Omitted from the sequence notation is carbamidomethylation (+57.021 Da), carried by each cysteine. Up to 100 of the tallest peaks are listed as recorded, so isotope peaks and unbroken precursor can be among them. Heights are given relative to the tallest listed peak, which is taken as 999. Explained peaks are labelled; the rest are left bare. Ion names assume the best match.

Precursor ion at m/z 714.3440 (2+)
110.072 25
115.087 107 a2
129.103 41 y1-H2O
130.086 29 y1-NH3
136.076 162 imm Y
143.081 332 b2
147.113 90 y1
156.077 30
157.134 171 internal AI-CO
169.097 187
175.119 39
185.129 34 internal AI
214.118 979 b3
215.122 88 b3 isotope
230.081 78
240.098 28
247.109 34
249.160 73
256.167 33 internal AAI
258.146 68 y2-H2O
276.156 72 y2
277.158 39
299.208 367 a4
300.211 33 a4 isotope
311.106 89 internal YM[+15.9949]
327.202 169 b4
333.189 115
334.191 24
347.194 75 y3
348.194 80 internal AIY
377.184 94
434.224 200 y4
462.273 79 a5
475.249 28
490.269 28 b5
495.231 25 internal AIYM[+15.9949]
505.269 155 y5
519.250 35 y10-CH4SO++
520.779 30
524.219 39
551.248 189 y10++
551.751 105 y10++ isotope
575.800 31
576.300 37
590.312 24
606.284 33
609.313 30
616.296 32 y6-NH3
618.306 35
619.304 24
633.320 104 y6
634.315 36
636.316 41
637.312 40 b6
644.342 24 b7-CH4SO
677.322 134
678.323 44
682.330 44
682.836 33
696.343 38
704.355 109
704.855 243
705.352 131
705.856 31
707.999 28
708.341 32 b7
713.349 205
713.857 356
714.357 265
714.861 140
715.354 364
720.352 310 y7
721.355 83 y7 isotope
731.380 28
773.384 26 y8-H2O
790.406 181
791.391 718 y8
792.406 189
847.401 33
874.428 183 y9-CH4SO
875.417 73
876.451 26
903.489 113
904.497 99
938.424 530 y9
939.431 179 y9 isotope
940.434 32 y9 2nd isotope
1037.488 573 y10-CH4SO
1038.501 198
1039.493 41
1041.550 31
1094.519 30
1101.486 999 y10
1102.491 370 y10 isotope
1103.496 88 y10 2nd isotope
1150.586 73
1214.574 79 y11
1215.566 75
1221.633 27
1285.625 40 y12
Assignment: AAAIYM[+15.9949]ASQASAEK
Certainty: 99%
Mods: oxidation on M6 | Formula: C60H98N16O22S | Precursor mass error: -1.9 ppm | Explained intensity: 65% | From protein: Transcription initiation factor IIB (GTF2B, Q00403) | Measured neutral mass: 1426.673 Da

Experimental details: The sample is from Homo sapiens. The technique used to fragment the peptides was HCD.